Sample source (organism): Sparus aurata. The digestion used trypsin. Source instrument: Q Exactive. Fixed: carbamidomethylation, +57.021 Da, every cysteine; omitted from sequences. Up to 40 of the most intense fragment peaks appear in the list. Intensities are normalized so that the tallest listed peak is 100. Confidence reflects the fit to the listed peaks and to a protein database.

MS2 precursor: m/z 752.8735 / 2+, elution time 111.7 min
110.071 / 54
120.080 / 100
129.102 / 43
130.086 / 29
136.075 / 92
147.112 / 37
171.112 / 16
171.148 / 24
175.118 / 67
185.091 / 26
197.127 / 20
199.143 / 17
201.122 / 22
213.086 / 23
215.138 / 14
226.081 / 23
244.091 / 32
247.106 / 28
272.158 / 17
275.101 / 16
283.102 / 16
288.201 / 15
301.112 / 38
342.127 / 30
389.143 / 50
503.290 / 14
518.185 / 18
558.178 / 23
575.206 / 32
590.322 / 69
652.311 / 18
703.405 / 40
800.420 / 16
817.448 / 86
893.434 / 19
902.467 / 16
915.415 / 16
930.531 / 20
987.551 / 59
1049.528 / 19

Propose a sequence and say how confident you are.
1. (-17.03)-QYNEGLNLSNTIR (confidence 0.99)

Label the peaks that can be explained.
175.12 (y1); 288.20 (y2); 503.29 (y4); 590.32 (y5); 703.41 (y6); 817.45 (y7); 930.53 (y8); 987.55 (y9); 275.10 (b2); 389.14 (b3); 518.19 (b4); 575.21 (b5); 915.42 (b8); 800.42 (y7-NH3); 558.18 (b5-NH3); 247.11 (a2); 171.11 (internal GL); 197.13 (internal TI-H2O); 201.12 (internal LS); 215.14 (internal TI); 226.08 (internal NE-H2O); 244.09 (internal NE); 283.10 (internal NEG-H2O); 301.11 (internal NEG); 136.08 (immonium Y)

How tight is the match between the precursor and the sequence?
With a calculated m/z of 752.8732, the error comes to +0.4 ppm.